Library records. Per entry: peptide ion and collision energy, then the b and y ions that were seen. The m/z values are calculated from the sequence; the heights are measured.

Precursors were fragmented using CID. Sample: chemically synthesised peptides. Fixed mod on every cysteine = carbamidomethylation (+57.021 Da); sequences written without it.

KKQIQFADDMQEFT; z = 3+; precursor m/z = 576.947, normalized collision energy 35
• [249.674:1] (b4 2+)
• [267.134:7] (y2)
• [313.703:1] (b5 2+)
• [387.237:3] (b6 2+)
• [396.177:1] (y3)
• [422.756:4] (b7 2+)
• [480.269:7] (b8 2+)
• [498.340:3] (b4)
• [524.235:2] (y4)
• [537.783:31] (b9 2+)
• [603.303:4] (b10 2+)
• [626.398:3] (b5)
• [655.276:1] (y5)
• [667.332:10] (b11 2+)
• [731.853:100] (b12 2+)
• [770.303:2] (y6)
• [773.467:1] (b6)
• [800.869:4] (y13 2+)
• [805.388:94] (b13 2+)
• [885.329:5] (y7)

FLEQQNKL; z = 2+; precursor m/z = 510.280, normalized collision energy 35
• [260.197:8] (y2)
• [261.160:41] (b2)
• [315.682:1] (y5 2+)
• [374.240:9] (y3)
• [390.202:15] (b3)
• [436.745:53] (y7 2+)
• [444.732:33] (b7 2+)
• [502.298:67] (y4)
• [518.261:9] (b4)
• [630.357:22] (y5)
• [646.320:12] (b5)
• [759.400:100] (y6)
• [760.362:47] (b6)
• [872.484:8] (y7)
• [888.457:9] (b7)

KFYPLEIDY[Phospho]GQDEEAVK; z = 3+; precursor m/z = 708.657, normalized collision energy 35
• [246.181:3] (y2)
• [268.647:1] (b4 2+)
• [276.171:4] (b2)
• [288.155:1] (y5 2+)
• [317.218:5] (y3)
• [345.669:1] (y6 2+)
• [389.710:9] (b6 2+)
• [409.698:10] (y7 2+)
• [438.209:5] (y8 2+)
• [439.234:35] (b3)
• [446.261:13] (y4)
• [503.766:7] (b8 2+)
• [536.287:9] (b4)
• [559.724:20] (y9 2+)
• [575.304:14] (y5)
• [617.237:95] (y10 2+)
• [625.281:55] (b9 2+)
• [649.371:26] (b5)
• [653.791:15] (b10 2+)
• [673.779:84] (y11 2+)
• [690.330:100] (y6)
• [717.821:7] (b11 2+)
• [738.301:15] (y12 2+)
• [775.334:19] (b12 2+)
• [778.413:48] (b6)
• [794.843:6] (y13 2+)
• [818.389:10] (y7)
• [839.855:12] (b13 2+)
• [843.369:93] (y14 2+)
• [875.411:44] (y8)
• [891.497:55] (b7)
• [904.377:21] (b14 2+)
• [924.901:22] (y15 2+)
• [939.895:21] (b15 2+)
• [989.430:99] (b16 2+)
• [998.435:4] (y16 2+)
• [1006.524:19] (b8)
• [1118.440:9] (y9)
• [1233.467:15] (y10)
• [1249.554:4] (b9)
• [1306.576:2] (b10)
• [1346.551:1] (y11)